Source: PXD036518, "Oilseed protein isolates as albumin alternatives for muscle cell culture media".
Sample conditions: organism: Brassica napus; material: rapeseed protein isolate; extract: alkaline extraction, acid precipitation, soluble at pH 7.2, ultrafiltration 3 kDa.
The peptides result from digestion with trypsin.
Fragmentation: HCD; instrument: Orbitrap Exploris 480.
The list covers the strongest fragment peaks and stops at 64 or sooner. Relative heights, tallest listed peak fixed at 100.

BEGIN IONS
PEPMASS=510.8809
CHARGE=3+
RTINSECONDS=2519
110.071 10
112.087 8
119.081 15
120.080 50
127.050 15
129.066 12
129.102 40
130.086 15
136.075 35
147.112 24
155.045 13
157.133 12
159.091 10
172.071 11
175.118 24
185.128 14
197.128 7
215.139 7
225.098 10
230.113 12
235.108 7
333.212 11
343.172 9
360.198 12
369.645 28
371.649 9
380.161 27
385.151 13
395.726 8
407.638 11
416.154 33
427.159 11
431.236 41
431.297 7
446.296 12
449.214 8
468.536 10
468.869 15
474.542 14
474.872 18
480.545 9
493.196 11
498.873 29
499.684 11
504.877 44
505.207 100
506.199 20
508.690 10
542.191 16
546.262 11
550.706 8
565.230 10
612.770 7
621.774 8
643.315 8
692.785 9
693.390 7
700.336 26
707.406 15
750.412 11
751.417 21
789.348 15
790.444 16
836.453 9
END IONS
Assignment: QC[Carbamidomethyl]LIYDGPDANAR and a calcium ion in place of two protons (+37.947 Da), position not fixed by the fragments
Match confidence: fairly high
Precursor neutral mass: 1529.621 Da
Explained peaks: 112.09 Imm-R-NH3, 136.08 Imm-Y, 175.12 y1+, 343.17 y3-NH3+, 360.20 y3+, 385.15 b3-NH3+, 427.16 y8++, 431.24 y4+, 499.68 y9-H2O++, 504.88 parent-H2O+++, 505.21 parent-NH3+++, 508.69 y9++, 546.26 y5+, 565.23 y10++, 612.77 y11-H2O++, 621.77 y11++, 643.32 y6+, 692.79 y12-H2O++, 700.34 y7+